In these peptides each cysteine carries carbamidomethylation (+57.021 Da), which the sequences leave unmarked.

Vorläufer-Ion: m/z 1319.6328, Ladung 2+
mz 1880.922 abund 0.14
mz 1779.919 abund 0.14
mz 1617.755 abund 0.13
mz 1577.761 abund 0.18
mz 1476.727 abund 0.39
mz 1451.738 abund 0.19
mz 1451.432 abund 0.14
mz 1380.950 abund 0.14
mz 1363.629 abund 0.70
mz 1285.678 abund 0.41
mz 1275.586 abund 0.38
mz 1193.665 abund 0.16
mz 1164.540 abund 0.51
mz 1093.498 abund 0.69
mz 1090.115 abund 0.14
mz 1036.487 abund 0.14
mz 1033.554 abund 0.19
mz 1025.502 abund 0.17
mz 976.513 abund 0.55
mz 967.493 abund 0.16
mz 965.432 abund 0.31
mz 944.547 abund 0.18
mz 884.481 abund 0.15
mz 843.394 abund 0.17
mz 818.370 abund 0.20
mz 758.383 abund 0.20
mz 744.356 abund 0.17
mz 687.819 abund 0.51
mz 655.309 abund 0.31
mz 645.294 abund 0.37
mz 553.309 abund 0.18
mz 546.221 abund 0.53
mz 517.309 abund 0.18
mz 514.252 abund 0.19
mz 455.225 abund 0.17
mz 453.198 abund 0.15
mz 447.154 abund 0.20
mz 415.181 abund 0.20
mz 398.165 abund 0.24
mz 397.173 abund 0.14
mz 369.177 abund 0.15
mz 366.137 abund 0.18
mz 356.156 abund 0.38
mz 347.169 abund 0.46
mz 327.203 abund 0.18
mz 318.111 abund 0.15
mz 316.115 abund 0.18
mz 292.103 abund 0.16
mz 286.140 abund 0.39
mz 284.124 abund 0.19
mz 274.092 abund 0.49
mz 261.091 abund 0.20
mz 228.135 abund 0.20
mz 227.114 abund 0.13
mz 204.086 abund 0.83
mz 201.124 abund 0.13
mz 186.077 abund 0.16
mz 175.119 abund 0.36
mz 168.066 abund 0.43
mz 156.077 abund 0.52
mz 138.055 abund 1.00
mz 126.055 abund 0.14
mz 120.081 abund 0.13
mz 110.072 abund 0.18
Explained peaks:
  1363.629 y13+
  1093.498 y10+
  546.221 b5+
  156.077 y1+
  1164.540 y11+
  1476.727 y14+
  286.140 internal GEV
  1275.586 y12-NH3+
  356.156 y3+
  645.294 b6+
  965.432 y8+
  655.309 y6+
  818.370 y7+
  261.091 b2+
  415.181 internal EGEV
  447.154 b4+
  758.383 b7+
  110.072 H immonium
  316.115 internal EGE
  1577.761 y15+
  455.225 y4+
  318.111 b3+
  1880.922 y18+
  1036.487 y9+
  120.081 F immonium
  227.114 y2+
Hits:
- MEGEVVLTTTTLAQAGAFYAEVEAH [probable]
Monoisotopic mass: 2637.2632 Da
Mass error: -4.6 ppm
Explained intensity: 44%

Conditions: The sample was sourced from Homo sapiens. The fragments were produced by HCD.